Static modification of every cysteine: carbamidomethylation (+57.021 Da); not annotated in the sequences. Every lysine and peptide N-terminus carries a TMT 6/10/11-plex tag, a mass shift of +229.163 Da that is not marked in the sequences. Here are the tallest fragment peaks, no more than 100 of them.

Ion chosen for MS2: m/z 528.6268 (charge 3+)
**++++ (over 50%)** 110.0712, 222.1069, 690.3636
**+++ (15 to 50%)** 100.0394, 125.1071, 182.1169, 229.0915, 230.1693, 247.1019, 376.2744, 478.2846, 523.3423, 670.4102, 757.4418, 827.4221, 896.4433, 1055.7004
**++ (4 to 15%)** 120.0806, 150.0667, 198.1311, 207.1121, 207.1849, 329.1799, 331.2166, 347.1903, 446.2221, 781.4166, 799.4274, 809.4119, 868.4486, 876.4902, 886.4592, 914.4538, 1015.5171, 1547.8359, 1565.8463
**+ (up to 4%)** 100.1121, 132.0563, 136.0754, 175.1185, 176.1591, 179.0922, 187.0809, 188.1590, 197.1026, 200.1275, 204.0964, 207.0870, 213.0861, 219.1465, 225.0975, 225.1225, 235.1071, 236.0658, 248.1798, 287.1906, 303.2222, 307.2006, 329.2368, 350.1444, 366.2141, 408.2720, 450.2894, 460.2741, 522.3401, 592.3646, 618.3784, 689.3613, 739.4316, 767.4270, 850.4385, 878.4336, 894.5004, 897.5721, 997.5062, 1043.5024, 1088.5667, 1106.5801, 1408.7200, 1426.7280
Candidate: TFPDHSFFK
Estimated confidence: 99%
Also possible: none close
Modifications: only the fixed ones; Theoretical neutral mass: 1582.8550 Da; Precursor mass error: +2.3 ppm; Share of listed intensity explained: 51%; Bonds covered: 7 of 8; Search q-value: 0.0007; Protein match: Rab-GAP TBC domain-containing protein (NEMVEDRAFT_v1g191803, A7SNS6); Location: 68-76; Observed mass: 1582.859 Da; Order not shown by the fragments: P3-D4
Peaks accounted for:
y1 376.27
y2 523.34
y3 670.41
y4 757.44
y5 894.50
y7 1106.58
b1 331.22
b2 478.28
b4 690.36
b5 827.42
b6 914.45
y4-H2O 739.43
y5-H2O 876.49
y7-H2O 1088.57
b2-H2O 460.27
b5-H2O 809.41
b6-H2O 896.44
b7-H2O 1043.50
a1 303.22
a2 450.29
a5 799.43
a6 886.46
int(HS-CO) 197.10
int(HS-H2O) 207.09
int(SF-CO) 207.11
int(PD) 213.09
int(HS) 225.10
int(SF) 235.11
int(PDH) 350.14
imm H 110.07
imm F 120.08
tag ion 230.17

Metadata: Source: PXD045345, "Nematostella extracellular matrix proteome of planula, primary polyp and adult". Sampled organism(s): Nematostella vectensis. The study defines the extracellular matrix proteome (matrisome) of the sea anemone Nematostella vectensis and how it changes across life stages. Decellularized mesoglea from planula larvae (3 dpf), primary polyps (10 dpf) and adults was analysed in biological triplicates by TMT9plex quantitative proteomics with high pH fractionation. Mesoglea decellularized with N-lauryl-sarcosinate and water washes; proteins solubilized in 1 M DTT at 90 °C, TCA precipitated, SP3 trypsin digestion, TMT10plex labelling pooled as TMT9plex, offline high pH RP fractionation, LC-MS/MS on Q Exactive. Conditions of this sample: material: decellularized mesoglea (extracellular matrix). Proteins were cut into peptides with trypsin. The instrument was Q Exactive.